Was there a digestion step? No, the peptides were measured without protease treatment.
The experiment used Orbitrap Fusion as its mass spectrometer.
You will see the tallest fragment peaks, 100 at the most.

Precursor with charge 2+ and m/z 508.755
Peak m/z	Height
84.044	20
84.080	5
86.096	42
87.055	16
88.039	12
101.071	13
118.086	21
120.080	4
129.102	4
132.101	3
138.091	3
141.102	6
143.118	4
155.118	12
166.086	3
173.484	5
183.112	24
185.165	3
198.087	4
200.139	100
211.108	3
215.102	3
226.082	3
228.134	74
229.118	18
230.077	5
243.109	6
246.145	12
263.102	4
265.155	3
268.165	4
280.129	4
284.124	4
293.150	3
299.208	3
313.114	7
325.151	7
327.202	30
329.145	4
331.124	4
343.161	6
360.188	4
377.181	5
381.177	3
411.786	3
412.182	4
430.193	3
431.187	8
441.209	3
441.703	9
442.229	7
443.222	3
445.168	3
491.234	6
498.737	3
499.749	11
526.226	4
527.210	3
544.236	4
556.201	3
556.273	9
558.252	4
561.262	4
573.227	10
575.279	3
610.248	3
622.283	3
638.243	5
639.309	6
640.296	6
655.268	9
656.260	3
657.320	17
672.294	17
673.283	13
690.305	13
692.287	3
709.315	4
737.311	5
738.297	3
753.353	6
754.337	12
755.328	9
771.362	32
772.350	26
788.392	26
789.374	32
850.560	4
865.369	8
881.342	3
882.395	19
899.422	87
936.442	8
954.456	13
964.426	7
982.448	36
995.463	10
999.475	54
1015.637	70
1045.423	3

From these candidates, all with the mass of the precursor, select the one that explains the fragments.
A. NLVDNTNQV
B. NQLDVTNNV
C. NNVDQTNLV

Option A: NLVDNTNQV.

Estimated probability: 99%
Fragment ions:
| m/z | ion |
|---|---|
| 84.044 | immonium Q-NH3 |
| 86.096 | immonium L/I |
| 87.055 | a1 |
| 88.039 | immonium D |
| 101.071 | immonium Q |
| 118.086 | y1 |
| 200.139 | a2 |
| 211.108 | b2-NH3 |
| 215.102 | VD internal |
| 228.134 | b2 |
| 229.118 | y2-NH3 |
| 230.077 | DN internal |
| 243.109 | NQ internal |
| 246.145 | y2 |
| 299.208 | a3 |
| 313.114 | DNT-H2O internal |
| 327.202 | b3 |
| 329.145 | VDN internal |
| 331.124 | DNT internal |
| 343.161 | y3-NH3 |
| 360.188 | y3 |
| 430.193 | VDNT internal |
| 442.229 | b4 |
| 443.222 | y4-H2O |
| 445.168 | DNTN internal |
| 499.749 | parent-H2O^2 |
| 556.273 | b5 |
| 558.252 | y5-NH3 |
| 575.279 | y5 |
| 639.309 | b6-H2O |
| 640.296 | b6-NH3 |
| 657.320 | b6 |
| 672.294 | y6-H2O |
| 673.283 | y6-NH3 |
| 690.305 | y6 |
| 753.353 | b7-H2O |
| 754.337 | b7-NH3 |
| 771.362 | b7 |
| 772.350 | y7-NH3 |
| 789.374 | y7 |
| 882.395 | b8-NH3 |
| 899.422 | b8 |